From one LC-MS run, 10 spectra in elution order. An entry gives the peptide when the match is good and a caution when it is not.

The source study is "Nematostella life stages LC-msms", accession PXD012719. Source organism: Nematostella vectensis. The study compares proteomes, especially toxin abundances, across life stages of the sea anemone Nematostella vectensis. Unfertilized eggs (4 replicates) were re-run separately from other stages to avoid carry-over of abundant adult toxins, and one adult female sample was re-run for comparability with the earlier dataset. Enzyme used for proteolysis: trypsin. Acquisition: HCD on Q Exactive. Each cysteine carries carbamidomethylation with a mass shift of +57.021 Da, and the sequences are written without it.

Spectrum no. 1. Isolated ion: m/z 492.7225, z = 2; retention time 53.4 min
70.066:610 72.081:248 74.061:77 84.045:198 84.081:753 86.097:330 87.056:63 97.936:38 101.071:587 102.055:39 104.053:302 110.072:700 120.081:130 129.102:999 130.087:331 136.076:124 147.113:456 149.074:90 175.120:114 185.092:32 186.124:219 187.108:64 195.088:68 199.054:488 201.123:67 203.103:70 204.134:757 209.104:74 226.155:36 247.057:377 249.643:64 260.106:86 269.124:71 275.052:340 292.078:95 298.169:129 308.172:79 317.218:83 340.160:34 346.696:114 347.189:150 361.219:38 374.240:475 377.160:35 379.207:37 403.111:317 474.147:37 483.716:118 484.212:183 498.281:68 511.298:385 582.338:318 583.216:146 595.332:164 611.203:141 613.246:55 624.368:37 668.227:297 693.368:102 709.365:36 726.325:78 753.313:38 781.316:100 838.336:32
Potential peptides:
- CMQ(-17.03)AHGIGK (confidence 0.75)
Peak identities:
ion	m/z
y1-H2O	129.102
y2	204.134
immonium K-NH3	84.081
immonium H	110.072
y4	374.240
y1	147.113
y5	511.298
y1-NH3	130.087
immonium L/I	86.097
y6	582.338
b3	403.111
immonium M	104.053
b6	668.227
y2-H2O	186.124
precursor-NH3 2+	484.212
y7 2+	347.189
a5	583.216
b5	611.203
precursor-H2O 2+	483.716
y7	693.368
b7	781.316
b2	292.078
y3	317.218
internal HGI	308.172
internal AH	209.104
internal HG	195.088
y2-NH3	187.108
a7	753.313
b4	474.147
internal AHGI	379.207
internal Q(-17.03)AHG	377.160
b8	838.336

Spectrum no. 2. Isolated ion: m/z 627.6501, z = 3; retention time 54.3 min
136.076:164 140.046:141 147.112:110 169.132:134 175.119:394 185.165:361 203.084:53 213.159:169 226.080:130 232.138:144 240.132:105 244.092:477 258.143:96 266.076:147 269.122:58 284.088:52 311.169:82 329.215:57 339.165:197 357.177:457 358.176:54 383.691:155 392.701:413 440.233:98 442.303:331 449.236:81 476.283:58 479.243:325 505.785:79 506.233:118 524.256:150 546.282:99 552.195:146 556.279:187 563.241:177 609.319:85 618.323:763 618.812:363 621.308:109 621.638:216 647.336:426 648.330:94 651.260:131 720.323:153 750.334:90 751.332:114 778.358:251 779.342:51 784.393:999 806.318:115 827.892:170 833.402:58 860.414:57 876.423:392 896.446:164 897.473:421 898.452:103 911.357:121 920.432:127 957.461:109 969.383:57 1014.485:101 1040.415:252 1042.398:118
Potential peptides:
- KPVTENGPHSIVDMAER as its M+1 isotope (confidence 0.85)
Mods: none; Monoisotopic mass: 1878.9258 Da; Cleavages seen: 8 of 16; Protein match: Uncharacterized protein (NEMVEDRAFT_v1g160405, A7RM62); Residues: 322-338; Taxon: Nematostella vectensis; Order taken from the database: T4-H9, V12-D13, M14-E16
Peak identities:
ion	m/z
y1	175.119
y16 2+	876.423
y14 2+	778.358
precursor-NH3 3+	621.638
y15 2+	827.892
y6	720.323
b10 2+	524.256
y8	920.432
y4	506.233
precursor-H2O 3+	621.308
y7	833.402
y3-NH3	358.176

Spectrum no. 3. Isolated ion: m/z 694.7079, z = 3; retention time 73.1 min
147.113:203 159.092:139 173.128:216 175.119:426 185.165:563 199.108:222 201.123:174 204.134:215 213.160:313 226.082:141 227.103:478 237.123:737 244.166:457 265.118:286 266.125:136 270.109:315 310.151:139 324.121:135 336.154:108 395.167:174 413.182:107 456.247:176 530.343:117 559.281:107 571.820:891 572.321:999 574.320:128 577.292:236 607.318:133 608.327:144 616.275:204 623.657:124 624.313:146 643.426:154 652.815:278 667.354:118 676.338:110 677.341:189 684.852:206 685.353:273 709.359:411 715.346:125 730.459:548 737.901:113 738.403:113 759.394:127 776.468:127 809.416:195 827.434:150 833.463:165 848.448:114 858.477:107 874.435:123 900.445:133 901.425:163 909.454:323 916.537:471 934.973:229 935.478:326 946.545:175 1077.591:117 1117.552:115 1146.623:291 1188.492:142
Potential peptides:
- IVAGHEPEKTNEFLQALGK as its M+1 isotope (confidence 0.55)
Peak identities:
ion	m/z
a2	185.165
y17 2+ 13C	935.478
b2	213.160
y17 2+	934.973
y2	204.134
y1	147.113
b6 13C	608.327
b6	607.318
y7	776.468
y17 3+	623.657
b16-NH3 2+	874.435
y13 2+ 13C	738.403
y13 2+	737.901

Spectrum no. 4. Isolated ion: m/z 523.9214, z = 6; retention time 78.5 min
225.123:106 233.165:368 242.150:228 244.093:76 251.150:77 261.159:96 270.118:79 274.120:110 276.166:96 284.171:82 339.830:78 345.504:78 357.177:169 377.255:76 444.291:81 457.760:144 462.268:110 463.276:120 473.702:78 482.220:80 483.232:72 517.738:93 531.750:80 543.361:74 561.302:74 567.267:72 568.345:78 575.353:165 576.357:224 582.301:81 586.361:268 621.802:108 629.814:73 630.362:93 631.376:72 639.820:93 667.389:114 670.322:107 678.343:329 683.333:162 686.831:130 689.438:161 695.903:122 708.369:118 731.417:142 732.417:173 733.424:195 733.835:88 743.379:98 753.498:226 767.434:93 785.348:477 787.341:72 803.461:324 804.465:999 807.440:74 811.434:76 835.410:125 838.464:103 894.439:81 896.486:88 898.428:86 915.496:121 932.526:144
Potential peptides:
- HSHSKEEQVAFADWINSSLKEDESVHK as its M+1 isotope (confidence 0.90)
Mods: none; Monoisotopic mass: 3136.4850 Da; Cleavages seen: 8 of 26; Protein match: Uncharacterized protein (NEMVEDRAFT_v1g167354, A7S7E1); Residues: 117-143; Taxon: Nematostella vectensis; Order taken from the database: H1-Q8, F11-D13, S17-V25, H26-K27
Peak identities:
ion	m/z
y12 2+	686.831
y13 2+	743.379
b13 2+	733.835
y2	284.171
b8 2+	482.220
b9 2+	531.750
b8-NH3 2+	473.702
y11 2+	629.814
b10 2+	567.267

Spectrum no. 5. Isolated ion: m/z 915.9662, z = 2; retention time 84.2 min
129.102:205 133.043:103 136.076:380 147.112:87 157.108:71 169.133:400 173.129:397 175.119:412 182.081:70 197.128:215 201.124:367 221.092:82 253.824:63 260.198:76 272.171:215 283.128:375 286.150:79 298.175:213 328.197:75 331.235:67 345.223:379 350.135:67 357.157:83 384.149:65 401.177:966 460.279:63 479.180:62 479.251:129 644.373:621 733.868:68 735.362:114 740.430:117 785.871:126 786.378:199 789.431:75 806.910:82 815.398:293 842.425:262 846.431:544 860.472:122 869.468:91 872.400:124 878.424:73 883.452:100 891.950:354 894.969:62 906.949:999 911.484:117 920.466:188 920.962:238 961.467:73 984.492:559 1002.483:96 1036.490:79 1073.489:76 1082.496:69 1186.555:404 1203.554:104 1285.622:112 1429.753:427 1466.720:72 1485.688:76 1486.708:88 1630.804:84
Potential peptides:
- REDLIIEDSDVAEAVR as its M+1 isotope (confidence 0.99)
Mods: none; Monoisotopic mass: 1828.9167 Da; Cleavages seen: 9 of 15; Protein match: Cytochrome b-c1 complex subunit 7 (NEMVEDRAFT_v1g170417, A7SGK8); Residues: 39-54; Taxon: Nematostella vectensis; Order taken from the database: R1-E2, S9-D10, A12-E13, A14-V15
Peak identities:
ion	m/z
precursor-NH3 2+	906.949
b3	401.177
y6	644.373
b8	984.492
y8	846.431
y13	1429.753
y1	175.119
b10	1186.555
y3	345.223
b6	740.430
b11	1285.622
b7	869.468
b2	286.150
b13	1485.688
y10-NH3	1073.489
y3-NH3	328.197
y9	961.467
y1-H2O	157.108
b3-NH3	384.149

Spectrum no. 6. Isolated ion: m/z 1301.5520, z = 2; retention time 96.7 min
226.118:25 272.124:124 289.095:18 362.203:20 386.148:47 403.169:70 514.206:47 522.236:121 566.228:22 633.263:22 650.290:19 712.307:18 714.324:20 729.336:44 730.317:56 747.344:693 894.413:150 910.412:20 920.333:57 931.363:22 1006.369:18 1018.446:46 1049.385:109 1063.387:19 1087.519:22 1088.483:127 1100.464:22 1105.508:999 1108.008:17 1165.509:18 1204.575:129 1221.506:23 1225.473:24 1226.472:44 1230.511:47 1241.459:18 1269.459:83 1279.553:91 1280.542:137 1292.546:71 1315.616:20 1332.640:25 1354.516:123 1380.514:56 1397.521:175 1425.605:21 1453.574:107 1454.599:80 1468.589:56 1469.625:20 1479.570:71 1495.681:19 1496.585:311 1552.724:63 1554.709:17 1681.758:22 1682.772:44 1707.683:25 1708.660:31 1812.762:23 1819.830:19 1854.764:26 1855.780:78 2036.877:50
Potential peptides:
- (+43.01)-VEMYGCHEGYQVPDFPQCQSK (confidence 0.85)
Mods: carbamylation on the N-terminus; Monoisotopic mass: 2601.0723 Da; Cleavages seen: 15 of 20; Protein match: Uncharacterized protein (NEMVEDRAFT_v1g247592, A7SV43); Residues: 318-338; Taxon: Nematostella vectensis; Order taken from the database: G5-C6, G9-Y10, P13-D14, Q19-K21
Peak identities:
ion	m/z
y6	747.344
b12	1496.585
b11	1397.521
y7	894.413
y9-H2O	1088.483
b2	272.124
y4	522.236
b8	1049.385
b10	1269.459
precursor-H2O 2+	1292.546
b12-NH3	1479.570
b3	403.169
b7	920.333
y6-NH3	730.317
a12	1468.589
b11-NH3	1380.514
y17	2036.877
internal PQC	386.148
internal PQCQ	514.206
y20 2+	1230.511
y6-H2O	729.336
y14	1682.772
b14	1708.660
internal PQ	226.118
y20-H2O 2+	1221.506
y5-NH3	633.263
b4	566.228
y18 2+	1100.464
y15 2+	910.412
y3	362.203
y11-H2O	1315.616
y5	650.290
y15	1819.830
internal QC	289.095

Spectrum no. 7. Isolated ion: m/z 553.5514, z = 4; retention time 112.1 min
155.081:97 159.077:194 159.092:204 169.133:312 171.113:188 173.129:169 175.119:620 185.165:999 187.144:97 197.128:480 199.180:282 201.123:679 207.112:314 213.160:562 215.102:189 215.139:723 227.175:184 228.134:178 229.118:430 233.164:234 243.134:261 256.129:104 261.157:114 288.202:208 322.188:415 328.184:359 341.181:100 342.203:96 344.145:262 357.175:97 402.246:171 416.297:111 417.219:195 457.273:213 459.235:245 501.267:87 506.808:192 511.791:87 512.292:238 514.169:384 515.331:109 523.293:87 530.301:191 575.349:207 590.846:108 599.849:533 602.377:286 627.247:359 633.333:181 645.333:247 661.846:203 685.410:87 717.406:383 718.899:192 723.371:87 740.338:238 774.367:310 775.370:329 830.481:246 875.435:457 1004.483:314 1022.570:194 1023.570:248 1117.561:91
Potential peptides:
- CTDHIIIGTPGTLLDWIRK as its M+2 isotope (confidence 0.90)
Mods: only the fixed ones; Monoisotopic mass: 2208.1725 Da; Cleavages seen: 8 of 18; Protein match: RNA helicase (NEMVEDRAFT_v1g89179, A7RPJ2); Residues: 163-181; Taxon: Nematostella vectensis; Order taken from the database: C1-H4, I7-T9, P10-L13, I17-K19
Peak identities:
ion	m/z
y10 2+	599.849
b4	514.169
y5	717.406
b5	627.247
y4	602.377
y6	830.481
b6	740.338
immonium W	159.092
y3	416.297
y10-H2O 2+	590.846

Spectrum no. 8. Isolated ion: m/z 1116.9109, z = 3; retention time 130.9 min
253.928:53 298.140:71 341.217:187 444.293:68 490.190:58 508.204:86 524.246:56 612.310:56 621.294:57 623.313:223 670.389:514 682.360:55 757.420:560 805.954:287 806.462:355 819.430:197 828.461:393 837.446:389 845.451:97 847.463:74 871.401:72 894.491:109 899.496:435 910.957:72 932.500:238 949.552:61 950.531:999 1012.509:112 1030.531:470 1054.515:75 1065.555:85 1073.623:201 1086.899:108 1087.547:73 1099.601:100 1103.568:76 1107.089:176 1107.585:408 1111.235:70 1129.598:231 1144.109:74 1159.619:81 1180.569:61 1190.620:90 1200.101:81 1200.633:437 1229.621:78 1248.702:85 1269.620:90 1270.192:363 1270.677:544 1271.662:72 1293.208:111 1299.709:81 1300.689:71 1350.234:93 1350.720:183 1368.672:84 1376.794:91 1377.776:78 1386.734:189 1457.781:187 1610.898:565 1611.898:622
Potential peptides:
- HSADLVTLLPSALGGEGN(+0.98)SAASVAVMAASPEGLVR (confidence 0.65)
- HSADLVTLLPSALGGEGNSAASVAVMAASPEGLVR as its M+1 isotope (confidence 0.25)
The 1 Da shift has two readings: isotope or deamidation.
Protein match: Nucleoporin Nup133/Nup155-like C-terminal domain-containing protein (NEMVEDRAFT_v1g242878, A7S4X1); Residues: 131-165; Taxon: Nematostella vectensis
Peak identities (first sequence):
ion	m/z
b9	950.531
y7	757.420
y6	670.389
y10	1030.531
y12	1200.633
y9	899.496
y8	828.461
b8	837.446
y11	1129.598
b6	623.313
b8-H2O	819.430
y14	1386.734
y15	1457.781
y13	1299.709
y26 2+	1200.101
b19 2+	910.957
precursor-NH3 3+	1111.235
y4	444.293
b5	524.246

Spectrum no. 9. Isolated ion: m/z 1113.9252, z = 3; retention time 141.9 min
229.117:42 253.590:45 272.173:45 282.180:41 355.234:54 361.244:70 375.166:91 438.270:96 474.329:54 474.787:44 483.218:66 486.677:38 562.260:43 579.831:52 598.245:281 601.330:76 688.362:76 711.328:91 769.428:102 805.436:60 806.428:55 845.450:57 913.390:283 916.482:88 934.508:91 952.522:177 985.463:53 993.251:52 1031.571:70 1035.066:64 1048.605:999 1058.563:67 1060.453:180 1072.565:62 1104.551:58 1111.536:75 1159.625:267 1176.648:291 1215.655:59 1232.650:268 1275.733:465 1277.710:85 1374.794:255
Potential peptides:
- LIQTYSVFPQQEDISDVVVQPYNSILTLK as its M+2 isotope (confidence 0.80)
- LIQTYSVFPQ(+0.98)QEDISDVVVQPYNSILTLK as its M+1 isotope (confidence 0.05)
The 1 Da shift has two readings: isotope or deamidation.
Protein match: Tubulin gamma chain (NEMVEDRAFT_v1g173802, A7SSE3); Residues: 165-193; Taxon: Nematostella vectensis
Peak identities (first sequence):
ion	m/z
y9	1048.605
y11	1275.733
y10	1176.648
internal PQQED	598.245
b10-H2O	1159.625
y12	1374.794
b8	952.522
b4-H2O	438.270
b8-H2O	934.508
internal PQQEDI	711.328
internal PYN	375.166
b5-H2O	601.330
b6-H2O	688.362
y3	361.244
b9-H2O	1031.571
internal PQQE	483.218
y19-NH3 2+	1072.565
b7	805.436
y4	474.329
b3	355.234
y10-H2O 2+	579.831
internal DI	229.117

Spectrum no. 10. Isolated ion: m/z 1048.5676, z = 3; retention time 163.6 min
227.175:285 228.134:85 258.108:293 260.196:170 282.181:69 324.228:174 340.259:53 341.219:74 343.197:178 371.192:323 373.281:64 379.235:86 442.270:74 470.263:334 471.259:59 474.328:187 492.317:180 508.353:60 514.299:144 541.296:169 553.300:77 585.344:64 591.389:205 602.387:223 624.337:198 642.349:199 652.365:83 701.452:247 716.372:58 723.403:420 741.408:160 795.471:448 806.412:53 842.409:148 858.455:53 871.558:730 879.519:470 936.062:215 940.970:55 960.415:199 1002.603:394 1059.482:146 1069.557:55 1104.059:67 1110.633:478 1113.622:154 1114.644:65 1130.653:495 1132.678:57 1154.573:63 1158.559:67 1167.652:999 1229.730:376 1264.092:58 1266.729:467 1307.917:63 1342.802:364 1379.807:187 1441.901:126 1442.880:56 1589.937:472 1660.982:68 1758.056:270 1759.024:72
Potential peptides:
- AADLVATVGQNNPYSQAVLVQMGIVQTLLK as its M+2 isotope (confidence 0.50)
- AADLVATVGQNNPYSQ(+0.98)AVLVQMGIVQTLLK as its M+1 isotope (confidence 0.25)
- AADLVATVGQN(+0.98)NPYSQAVLVQMGIVQTLLK as its M+1 isotope (confidence 0.15)
- AADLVATVGQNN(+0.98)PYSQAVLVQMGIVQTLLK as its M+1 isotope (confidence 0.10)
The 1 Da shift has two readings: isotope or deamidation.
Protein match: Hsp70-binding protein 1 (NEMVEDRAFT_v1g237262, A7SHD1); Residues: 131-160; Taxon: Nematostella vectensis
Peak identities (first sequence):
ion	m/z
y8	871.558
y10	1130.653
b8-H2O	723.403
y9	1002.603
y11	1229.730
y12	1342.802
b5	470.263
b4	371.192
b3	258.108
internal LL	227.175
y6	701.452
y5	602.387
b7	642.349
b7-H2O	624.337
y4	474.328
a4	343.197
y2	260.196
b6	541.296
b8	741.408
y10-NH3	1113.622
y13	1441.901
internal VQ	228.134
internal LVQ	341.219
y3	373.281
b12	1154.573